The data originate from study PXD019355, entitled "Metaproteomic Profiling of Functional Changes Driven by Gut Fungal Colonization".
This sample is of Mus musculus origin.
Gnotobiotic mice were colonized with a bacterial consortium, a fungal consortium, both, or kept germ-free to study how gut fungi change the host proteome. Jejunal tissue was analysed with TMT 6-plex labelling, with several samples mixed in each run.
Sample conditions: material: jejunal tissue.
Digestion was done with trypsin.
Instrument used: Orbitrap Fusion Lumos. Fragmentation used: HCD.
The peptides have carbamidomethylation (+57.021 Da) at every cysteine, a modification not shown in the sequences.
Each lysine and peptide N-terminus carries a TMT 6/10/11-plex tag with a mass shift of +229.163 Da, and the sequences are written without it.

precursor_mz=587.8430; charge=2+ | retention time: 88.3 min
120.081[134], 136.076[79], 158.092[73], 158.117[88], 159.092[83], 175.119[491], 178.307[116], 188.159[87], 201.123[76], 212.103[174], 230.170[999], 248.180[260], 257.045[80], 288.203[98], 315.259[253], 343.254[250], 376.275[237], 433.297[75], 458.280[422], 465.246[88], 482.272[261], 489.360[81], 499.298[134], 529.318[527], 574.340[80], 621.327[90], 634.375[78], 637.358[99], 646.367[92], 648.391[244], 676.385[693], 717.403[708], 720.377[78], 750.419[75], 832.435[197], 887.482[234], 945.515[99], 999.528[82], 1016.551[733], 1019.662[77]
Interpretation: LDAFPNLR
Assignment confidence: 0.99
Mods: only the fixed ones; Bond coverage: 6 of 7; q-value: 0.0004; Precursor neutral mass: 1173.671 Da; Peptide ends: one end was not made by the enzyme; Residues whose order the peaks leave open: P5-N6
Matched peaks: 230.170 = whole tag; 717.403 = y6; 676.385 = b4; 529.318 = b3; 175.119 = y1; 458.280 = b2; 482.272 = y4-NH3; 315.259 = a1; 343.254 = b1; 648.391 = a4; 887.482 = b6; 832.435 = y7; 212.103 = int. PN; 499.298 = y4; 120.081 = immonium F; 288.203 = y2; 646.367 = y5; 158.092 = y1-NH3